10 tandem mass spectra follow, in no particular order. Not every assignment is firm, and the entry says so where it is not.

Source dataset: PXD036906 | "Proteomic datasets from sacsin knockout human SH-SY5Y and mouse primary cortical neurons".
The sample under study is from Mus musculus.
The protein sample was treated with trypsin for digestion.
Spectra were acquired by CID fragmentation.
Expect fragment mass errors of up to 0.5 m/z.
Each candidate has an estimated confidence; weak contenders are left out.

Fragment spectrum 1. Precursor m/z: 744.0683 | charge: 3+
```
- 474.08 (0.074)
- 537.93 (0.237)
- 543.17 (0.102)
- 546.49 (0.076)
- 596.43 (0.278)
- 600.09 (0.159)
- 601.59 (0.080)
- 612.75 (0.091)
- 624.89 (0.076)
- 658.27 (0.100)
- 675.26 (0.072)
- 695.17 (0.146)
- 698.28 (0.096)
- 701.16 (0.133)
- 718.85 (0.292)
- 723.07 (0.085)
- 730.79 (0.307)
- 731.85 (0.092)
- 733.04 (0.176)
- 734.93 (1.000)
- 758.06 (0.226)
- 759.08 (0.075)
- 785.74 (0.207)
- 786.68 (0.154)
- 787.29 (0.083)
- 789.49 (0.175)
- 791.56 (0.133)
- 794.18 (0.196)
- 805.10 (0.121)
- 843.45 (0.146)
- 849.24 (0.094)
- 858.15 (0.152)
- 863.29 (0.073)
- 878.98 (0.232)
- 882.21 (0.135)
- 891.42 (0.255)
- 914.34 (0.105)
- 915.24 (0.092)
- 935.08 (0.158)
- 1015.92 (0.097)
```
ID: [TMT6plex]-VSNTYPDPVIQELAADLR (probable)
Annotation:
718.85: y13(2+)
891.42: b6
878.98: b14(2+)
794.18: b5
843.45: b13(2+)
914.34: b15(2+)
658.27: y6
612.75: y11(2+)
787.29: y7
601.59: b9(2+)
474.08: y4

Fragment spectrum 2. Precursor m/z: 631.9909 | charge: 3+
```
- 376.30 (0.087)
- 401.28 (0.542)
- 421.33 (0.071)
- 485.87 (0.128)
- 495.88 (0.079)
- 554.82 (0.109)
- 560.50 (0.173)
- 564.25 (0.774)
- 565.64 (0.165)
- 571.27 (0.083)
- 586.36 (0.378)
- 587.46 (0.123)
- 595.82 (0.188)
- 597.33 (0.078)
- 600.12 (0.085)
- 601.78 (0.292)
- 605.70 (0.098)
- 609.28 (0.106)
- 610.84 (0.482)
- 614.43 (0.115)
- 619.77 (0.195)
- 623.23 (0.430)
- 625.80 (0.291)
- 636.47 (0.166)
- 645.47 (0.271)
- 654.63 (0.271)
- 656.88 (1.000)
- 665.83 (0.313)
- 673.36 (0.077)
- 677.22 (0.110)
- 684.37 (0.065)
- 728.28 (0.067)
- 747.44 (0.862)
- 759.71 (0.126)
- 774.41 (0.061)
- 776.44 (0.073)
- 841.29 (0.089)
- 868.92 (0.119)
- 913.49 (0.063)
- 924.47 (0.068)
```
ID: [TMT6plex]-QAEVAIEC[Carbamidomethyl]SIYPER (confident)
Annotation:
656.88: b10-H2O(2+)
747.44: b11(2+)
564.25: y4
401.28: y3 or a2
665.83: b10(2+)
619.77: y10(2+)
565.64: b8(2+)
485.87: b7(2+)
677.22: y5
609.28: b9(2+)
841.29: b6
421.33: b6(2+)
924.47: y7
728.28: b5

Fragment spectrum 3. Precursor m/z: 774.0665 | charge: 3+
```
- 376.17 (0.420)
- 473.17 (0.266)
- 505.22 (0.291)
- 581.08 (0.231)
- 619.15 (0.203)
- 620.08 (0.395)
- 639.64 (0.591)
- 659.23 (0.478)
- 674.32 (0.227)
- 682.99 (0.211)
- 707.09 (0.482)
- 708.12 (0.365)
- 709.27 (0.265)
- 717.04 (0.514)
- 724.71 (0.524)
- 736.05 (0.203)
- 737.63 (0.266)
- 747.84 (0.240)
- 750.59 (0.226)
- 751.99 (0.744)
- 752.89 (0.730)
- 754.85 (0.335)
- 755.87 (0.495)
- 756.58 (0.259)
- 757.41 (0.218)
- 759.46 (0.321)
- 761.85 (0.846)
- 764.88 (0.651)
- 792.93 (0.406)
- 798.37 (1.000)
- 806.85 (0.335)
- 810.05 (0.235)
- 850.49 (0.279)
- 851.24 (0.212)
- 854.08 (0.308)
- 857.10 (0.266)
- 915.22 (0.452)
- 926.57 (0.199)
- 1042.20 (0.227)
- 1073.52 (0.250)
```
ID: [TMT6plex]-NMDLLESFVSTFSFQGLR (probable)
Annotation:
639.64: b9(2+)
724.71: b11-H2O(2+)
707.09: y6
620.08: y5
854.08: y7
473.17: y4
1073.52: b17(2+)
674.32: b10-H2O(2+)
1042.20: y9
851.24: b13(2+)
682.99: b10(2+)

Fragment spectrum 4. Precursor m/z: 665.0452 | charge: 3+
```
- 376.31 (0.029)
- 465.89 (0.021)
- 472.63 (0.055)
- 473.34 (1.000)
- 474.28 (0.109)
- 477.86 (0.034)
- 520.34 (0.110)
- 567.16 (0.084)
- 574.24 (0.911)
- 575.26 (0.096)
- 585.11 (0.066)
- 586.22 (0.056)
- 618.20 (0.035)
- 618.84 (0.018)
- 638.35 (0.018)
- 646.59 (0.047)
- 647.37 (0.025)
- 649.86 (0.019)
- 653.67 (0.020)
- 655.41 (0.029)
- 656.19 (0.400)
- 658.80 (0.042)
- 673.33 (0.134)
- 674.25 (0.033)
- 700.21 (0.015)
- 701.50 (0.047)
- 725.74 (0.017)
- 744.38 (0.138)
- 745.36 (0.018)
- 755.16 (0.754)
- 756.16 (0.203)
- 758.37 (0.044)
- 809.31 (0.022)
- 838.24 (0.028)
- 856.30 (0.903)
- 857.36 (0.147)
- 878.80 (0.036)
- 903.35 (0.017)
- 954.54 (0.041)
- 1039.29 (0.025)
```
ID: [TMT6plex]-ALELHMDPVGPLDK[TMT6plex] (confident)
Annotation:
656.19: b4
520.34: b7(2+)
701.50: y4
758.37: y5
954.54: y7
618.20: b9(2+)
477.86: y7(2+)
376.31: y1
1039.29: b7
809.31: b13(2+)

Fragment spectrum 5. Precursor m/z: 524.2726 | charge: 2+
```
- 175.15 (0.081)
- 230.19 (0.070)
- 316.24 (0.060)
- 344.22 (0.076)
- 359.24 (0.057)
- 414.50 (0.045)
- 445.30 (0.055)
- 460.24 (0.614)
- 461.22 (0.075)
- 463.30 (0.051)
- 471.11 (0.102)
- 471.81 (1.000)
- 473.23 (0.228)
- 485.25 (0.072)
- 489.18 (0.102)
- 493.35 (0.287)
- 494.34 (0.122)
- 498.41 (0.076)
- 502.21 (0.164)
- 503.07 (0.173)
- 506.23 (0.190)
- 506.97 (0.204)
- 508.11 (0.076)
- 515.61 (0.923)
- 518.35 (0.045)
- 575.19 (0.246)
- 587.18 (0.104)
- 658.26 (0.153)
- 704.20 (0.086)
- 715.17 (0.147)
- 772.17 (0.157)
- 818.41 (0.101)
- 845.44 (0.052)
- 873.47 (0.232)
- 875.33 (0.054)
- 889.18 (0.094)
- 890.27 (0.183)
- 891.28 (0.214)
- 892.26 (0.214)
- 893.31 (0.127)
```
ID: [TMT6plex]-NENAGGTR (confident)
Annotation:
515.61: precursor-H2O(2+)
575.19: y6
873.47: b7
473.23: b2
772.17: b6
658.26: b4
715.17: b5
587.18: b3
704.20: y7
175.15: y1
344.22: b1
445.30: a2
845.44: a7

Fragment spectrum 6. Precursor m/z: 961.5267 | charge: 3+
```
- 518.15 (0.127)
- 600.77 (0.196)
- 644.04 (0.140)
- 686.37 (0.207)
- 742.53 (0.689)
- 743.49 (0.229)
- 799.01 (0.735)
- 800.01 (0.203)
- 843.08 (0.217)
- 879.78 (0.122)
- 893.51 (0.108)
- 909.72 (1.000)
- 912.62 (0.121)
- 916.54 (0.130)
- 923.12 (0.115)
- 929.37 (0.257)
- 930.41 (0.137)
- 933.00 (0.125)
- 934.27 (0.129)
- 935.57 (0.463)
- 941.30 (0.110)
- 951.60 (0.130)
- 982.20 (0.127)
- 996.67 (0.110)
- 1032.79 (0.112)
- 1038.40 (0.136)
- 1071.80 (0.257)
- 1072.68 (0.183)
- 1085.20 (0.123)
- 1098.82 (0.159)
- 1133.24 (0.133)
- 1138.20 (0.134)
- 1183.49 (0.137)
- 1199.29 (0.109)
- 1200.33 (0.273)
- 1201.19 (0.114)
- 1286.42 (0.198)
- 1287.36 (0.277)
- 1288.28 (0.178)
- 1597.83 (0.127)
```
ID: [TMT6plex]-QITIIDSPC[Carbamidomethyl]LIISPC[Carbamidomethyl]NSPTALALR (possible)
Annotation:
799.01: b12(2+)
742.53: b11(2+)
1071.80: b17(2+)
1286.42: y12
644.04: y6 or y12(2+)
933.00: y17-H2O(2+)
1199.29: y11
893.51: y16(2+)

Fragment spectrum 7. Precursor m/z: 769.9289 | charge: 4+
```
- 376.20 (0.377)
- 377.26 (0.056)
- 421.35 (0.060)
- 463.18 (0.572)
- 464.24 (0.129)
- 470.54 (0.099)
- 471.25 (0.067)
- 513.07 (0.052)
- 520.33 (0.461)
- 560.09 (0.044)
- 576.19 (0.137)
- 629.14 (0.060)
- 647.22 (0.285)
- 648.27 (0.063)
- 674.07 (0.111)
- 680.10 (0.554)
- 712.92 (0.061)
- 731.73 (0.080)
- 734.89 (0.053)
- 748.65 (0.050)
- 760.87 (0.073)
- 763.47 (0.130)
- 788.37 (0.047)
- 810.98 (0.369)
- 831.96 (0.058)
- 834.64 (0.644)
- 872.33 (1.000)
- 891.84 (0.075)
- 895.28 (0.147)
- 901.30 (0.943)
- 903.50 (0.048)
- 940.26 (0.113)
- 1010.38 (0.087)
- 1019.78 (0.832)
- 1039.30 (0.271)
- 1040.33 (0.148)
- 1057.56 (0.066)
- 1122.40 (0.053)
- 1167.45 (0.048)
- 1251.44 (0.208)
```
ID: [TMT6plex]-TSAASPPVVPSAEQPRPIVEEELSK[TMT6plex] (confident)
Annotation:
1019.78: y16(2+)
834.64: y5
463.18: y2
680.10: y16(3+)
520.33: b9(2+)
376.20: y1
810.98: y20(3+)
647.22: b5
1039.30: b9
1251.44: b22(2+)
1040.33: b9 iso1
576.19: y3
763.47: y11(2+)
464.24: y2 iso1
940.26: b8
674.07: y16-H2O(3+)
1010.38: y16-H2O(2+)
891.84: y13(2+)
471.25: b3-H2O
1057.56: b19(2+)
648.27: b5 iso1
629.14: b5-H2O
377.26: y1 iso1
560.09: b4

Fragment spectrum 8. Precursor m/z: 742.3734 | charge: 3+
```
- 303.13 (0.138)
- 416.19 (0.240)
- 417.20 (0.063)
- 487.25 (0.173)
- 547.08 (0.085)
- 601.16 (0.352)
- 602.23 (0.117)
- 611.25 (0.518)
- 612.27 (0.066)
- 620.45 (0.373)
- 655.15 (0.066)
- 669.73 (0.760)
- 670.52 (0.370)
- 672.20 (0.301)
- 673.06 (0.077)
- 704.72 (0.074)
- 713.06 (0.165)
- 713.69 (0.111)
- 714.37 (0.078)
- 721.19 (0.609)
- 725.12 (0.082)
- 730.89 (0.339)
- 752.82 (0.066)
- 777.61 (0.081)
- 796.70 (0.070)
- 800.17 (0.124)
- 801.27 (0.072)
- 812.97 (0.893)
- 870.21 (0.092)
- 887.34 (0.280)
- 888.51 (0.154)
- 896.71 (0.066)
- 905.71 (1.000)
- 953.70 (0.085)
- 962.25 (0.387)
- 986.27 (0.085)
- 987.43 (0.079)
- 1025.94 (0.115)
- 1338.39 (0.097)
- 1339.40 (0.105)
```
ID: [TMT6plex]-GMESLEDTFVSQANALQR (confident)
Annotation:
905.71: b15(2+)
812.97: b13(2+)
669.73: b10(2+)
611.25: b9-H2O(2+)
962.25: b16(2+)
620.45: b9(2+)
601.16: y5
730.89: y13-H2O(2+)
672.20: y6
887.34: y8
416.19: y3
487.25: y4
713.06: b11(2+)
888.51: y8 iso1
303.13: y2
800.17: y7
602.23: y5 iso1
1025.94: b17(2+)
1338.39: b10
870.21: y8-NH3 or b14(2+)
547.08: b3
986.27: y9
777.61: b12(2+)
673.06: y6 iso1
801.27: y7 iso1
796.70: y14(2+)
655.15: y6-NH3
417.20: y3 iso1

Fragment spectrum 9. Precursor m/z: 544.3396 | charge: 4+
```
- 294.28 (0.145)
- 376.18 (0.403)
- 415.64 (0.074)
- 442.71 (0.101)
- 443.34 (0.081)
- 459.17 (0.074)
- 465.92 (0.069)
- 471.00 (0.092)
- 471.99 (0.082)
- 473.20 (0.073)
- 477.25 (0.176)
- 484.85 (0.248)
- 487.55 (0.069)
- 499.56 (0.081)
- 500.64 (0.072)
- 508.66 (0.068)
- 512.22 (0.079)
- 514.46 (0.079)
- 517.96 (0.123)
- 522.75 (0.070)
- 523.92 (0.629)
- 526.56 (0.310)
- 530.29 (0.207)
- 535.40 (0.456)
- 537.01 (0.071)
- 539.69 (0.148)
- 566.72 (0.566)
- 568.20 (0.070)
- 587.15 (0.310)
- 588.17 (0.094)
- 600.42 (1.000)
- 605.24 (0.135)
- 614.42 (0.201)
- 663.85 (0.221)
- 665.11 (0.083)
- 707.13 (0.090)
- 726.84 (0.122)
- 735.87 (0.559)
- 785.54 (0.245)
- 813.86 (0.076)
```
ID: [TMT6plex]-K[TMT6plex]VEDLALVSGVGATK[TMT6plex] (confident)
Annotation:
566.72: y10(2+)
735.87: b10(2+)
376.18: y1
587.15: b1
785.54: b11(2+) or y14-H2O(2+)
663.85: b8(2+)
530.29: y3-H2O
477.25: y2
294.28: b1(2+)
605.24: y4
726.84: b10-H2O(2+)
588.17: b1 iso1
813.86: b12(2+)
459.17: y2-H2O
415.64: y7-H2O(2+)

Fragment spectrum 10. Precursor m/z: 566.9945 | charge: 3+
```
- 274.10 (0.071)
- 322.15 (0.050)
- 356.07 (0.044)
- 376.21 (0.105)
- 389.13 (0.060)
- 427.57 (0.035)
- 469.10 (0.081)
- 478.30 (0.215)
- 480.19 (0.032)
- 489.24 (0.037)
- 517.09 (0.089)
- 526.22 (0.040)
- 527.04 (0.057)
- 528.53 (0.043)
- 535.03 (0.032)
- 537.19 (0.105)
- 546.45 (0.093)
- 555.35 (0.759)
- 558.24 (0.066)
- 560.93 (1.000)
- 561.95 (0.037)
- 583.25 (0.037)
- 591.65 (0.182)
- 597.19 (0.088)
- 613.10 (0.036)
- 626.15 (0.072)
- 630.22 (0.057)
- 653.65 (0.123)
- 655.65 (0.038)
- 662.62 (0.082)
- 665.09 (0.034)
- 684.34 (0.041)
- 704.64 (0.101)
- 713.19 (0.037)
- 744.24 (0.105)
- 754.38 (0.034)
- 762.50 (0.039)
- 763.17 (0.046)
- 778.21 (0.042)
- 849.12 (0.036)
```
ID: [TMT6plex]-LLAVNNTNLQDVR (confident)
Annotation:
560.93: precursor-H2O(3+)
478.30: b7(2+)
591.65: b9(2+)
537.19: y9(2+)
744.24: y6
517.09: y4
469.10: b7-H2O(2+)
274.10: y2
389.13: y3
630.22: y5
480.19: y8(2+)